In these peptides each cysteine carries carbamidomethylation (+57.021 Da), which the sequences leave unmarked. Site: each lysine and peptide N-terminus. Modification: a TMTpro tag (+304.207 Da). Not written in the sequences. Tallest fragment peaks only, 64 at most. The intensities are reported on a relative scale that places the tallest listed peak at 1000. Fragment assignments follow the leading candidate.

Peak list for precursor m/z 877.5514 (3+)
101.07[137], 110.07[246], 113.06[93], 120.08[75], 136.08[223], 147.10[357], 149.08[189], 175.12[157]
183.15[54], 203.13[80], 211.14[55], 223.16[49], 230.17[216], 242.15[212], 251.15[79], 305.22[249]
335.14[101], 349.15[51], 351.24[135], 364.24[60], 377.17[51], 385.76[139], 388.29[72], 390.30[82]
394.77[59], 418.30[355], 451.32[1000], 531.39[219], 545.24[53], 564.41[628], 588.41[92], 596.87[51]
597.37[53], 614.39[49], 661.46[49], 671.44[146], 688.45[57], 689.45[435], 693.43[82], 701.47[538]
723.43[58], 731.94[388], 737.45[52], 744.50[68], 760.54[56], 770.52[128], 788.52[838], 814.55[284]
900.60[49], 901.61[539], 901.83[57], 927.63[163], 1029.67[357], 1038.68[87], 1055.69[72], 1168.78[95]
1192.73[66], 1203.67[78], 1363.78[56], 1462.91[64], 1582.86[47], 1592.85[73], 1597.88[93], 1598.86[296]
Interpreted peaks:
| m/z | ion |
|---|---|
| 101.07 | imm Q |
| 110.07 | imm H |
| 136.08 | imm Y |
| 223.16 | int. LH-CO |
| 242.15 | int. IQ |
| 251.15 | int. LH |
| 305.22 | intact tag |
| 335.14 | int. YGN |
| 349.15 | int. QYG |
| 351.24 | y_3++ |
| 364.24 | int. LLH |
| 390.30 | a_1 |
| 418.30 | b_1 |
| 451.32 | y_1 |
| 531.39 | b_2 |
| 564.41 | y_2 |
| 588.41 | b_3 |
| 661.46 | a_4 |
| 671.44 | b_4-H2O |
| 689.45 | b_4 |
| 701.47 | y_3 |
| 770.52 | b_5-H2O |
| 788.52 | b_5 |
| 814.55 | y_4 |
| 901.61 | b_6 |
| 927.63 | y_5 |
| 1029.67 | b_7 |
| 1038.68 | y_6-NH3 |
| 1055.69 | y_6 |
| 1168.78 | y_7 |
| 1192.73 | b_8 |
Likeliest peptide: LLGTVIQYGNVIQLLHLK
How sure: very strong, 99%
Chemical formula: C111[13C]14H210N26[15N]4O30
Precursor error: +5.4 ppm
Intensity explained: 70%
Protein match: Inositol 1,4,5-trisphosphate-gated calcium channel ITPR1 (Itpr1, P11881)
Location: 110-127
Precursor neutral mass: 2629.632 Da
Order taken from the database: G9-V11

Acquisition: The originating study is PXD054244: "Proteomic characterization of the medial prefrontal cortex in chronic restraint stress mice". Source organism: Mus musculus. Conditions of this sample: material: medial prefrontal cortex. The peptides come from proteins digested with trypsin. The mass spectrometer used for acquisition was Orbitrap Fusion Lumos.